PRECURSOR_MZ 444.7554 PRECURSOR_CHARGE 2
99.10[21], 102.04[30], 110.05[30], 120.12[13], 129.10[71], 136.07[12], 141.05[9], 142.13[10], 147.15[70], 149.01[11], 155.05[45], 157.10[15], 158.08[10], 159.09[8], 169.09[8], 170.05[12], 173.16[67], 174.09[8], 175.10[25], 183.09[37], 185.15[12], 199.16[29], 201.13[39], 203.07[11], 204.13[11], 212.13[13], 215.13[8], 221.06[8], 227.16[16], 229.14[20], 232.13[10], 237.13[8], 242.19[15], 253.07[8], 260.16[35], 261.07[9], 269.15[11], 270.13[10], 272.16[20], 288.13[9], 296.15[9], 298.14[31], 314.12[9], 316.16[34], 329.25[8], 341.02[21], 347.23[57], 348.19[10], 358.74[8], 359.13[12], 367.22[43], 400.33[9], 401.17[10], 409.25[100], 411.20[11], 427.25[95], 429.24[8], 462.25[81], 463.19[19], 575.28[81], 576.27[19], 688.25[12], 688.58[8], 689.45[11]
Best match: EALLDSLK
Confidence: 99%
Mods: none | Molecular formula: C39H69N9O14 | Calculated monoisotopic mass: 887.4964 Da | Error: -0.2 ppm | Backbone bonds with an ion: 6 of 7 | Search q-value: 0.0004 | Organism: Escherichia coli | Measured neutral mass: 887.496 Da
Interpreted peaks: y1 +K 147.15; y2 +L 260.16; y3 +S 347.23; y4 +D 462.25; y5 +L 575.28; y5 2+ 288.13; y6 +L 688.58; b2 +EA 201.13; b3 +L 314.12; b4 +L 427.25; y1-H2O 129.10; y2-H2O 242.19; y3-H2O 329.25; b2-H2O 183.09; b3-H2O 296.15; b4-H2O 409.25; a1 102.04; a2 173.16; y4 13C 463.19; y5 13C 576.27

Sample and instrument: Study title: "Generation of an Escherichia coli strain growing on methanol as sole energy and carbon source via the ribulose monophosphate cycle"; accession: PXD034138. The biological source of the sample is Escherichia coli. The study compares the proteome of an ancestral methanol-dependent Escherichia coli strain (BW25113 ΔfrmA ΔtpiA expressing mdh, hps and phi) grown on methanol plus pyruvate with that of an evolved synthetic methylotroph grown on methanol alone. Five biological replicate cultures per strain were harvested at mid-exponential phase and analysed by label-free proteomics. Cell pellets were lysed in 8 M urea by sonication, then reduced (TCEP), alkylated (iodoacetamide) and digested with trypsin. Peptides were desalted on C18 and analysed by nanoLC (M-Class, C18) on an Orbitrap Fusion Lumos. Recorded for this sample: material: cells. enzyme=trypsin. Instrument: Orbitrap Fusion Lumos. Low-resolution MS/MS; allow 0.5 m/z on fragment masses.